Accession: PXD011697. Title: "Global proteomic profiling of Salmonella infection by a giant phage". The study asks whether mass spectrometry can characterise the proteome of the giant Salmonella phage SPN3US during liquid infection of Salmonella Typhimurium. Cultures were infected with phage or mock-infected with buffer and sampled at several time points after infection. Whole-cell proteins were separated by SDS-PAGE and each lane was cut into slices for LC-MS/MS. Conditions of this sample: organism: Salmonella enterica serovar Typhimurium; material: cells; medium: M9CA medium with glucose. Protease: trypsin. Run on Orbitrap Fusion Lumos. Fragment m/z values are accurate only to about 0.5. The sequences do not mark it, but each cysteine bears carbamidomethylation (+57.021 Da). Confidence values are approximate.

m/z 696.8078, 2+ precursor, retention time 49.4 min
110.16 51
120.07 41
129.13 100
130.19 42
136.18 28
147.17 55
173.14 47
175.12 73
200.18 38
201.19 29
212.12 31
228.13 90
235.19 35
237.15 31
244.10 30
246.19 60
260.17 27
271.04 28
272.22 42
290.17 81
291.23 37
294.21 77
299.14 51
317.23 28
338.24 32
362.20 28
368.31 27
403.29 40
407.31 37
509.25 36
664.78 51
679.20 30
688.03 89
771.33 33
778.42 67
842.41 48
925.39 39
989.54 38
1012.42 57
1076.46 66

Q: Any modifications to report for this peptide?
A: Yes, the following: oxidation on M9.

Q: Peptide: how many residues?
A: A total of 14 residues.

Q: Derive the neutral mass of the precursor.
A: A neutral mass of 1391.601 Da follows from (m/z − 1.00728) × 2.

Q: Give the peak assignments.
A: imm. F at 120.07, y1-H2O+ at 129.13, y1+ at 147.17, b3-H2O+ at 228.13, b3+ at 246.19, y3+ at 291.23, b4-H2O+ at 299.14, b4+ at 317.23, y4+ at 362.20, y5+ at 509.25, precursor-H2O++ at 688.03, y7+ at 771.33, y8+ at 842.41, y9+ at 989.54, y10+ at 1076.46

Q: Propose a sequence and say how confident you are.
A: SGTASFADM[+15.9949]FAGSK - 0.99

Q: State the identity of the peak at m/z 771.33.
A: What appears at m/z 771.33 is y7+, namely the last 7 residues (DMFAGSK), charge 1+.

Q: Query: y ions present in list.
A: y1, y3, y4, y5, y7, y8, y9 and y10.

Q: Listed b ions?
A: b3 and b4.